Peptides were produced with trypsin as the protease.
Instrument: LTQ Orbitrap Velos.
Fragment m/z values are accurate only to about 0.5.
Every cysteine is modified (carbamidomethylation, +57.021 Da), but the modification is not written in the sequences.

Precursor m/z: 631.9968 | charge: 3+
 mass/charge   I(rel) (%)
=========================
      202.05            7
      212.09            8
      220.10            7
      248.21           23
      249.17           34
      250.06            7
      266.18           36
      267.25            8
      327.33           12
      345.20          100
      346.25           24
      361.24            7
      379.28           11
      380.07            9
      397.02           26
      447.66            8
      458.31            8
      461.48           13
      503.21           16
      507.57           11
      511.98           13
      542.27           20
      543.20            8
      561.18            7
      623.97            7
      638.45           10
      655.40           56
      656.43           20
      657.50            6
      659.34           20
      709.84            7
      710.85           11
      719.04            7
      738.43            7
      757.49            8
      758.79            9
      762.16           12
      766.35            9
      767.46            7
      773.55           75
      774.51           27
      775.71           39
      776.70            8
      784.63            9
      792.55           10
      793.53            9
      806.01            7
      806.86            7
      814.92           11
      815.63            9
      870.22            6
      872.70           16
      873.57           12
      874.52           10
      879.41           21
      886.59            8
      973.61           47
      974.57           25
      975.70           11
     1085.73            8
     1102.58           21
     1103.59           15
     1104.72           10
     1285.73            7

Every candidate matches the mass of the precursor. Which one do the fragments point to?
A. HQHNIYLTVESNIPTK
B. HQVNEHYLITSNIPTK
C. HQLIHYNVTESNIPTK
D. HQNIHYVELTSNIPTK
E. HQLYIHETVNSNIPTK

E, sequence HQLYIHETVNSNIPTK. Matches among the b and y ions: 13 for A, 11 for B, 16 for C, 15 for D and 23 for E.

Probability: 99%
Peak annotations:
248.21	y2
345.20	y3
458.31	y4
659.34	y6
773.55	y7
973.61	y9
1102.58	y10
758.79	y13++
879.41	y15++
266.18	b2
379.28	b3
542.27	b4
655.40	b5
792.55	b6
397.02	b6++
461.48	b7++
511.98	b8++
719.04	b12++
775.71	b13++
327.33	y3-H2O
806.01	y14-H2O++
870.22	y15-H2O++
249.17	b2-NH3
361.24	b3-H2O
638.45	b5-NH3
709.84	b12-H2O++
814.92	y14++ or b14-H2O++
543.20	b4 M+1
656.43	b5 M+1
774.51	y7 M+1
974.57	y9 M+1
1103.59	y10 M+1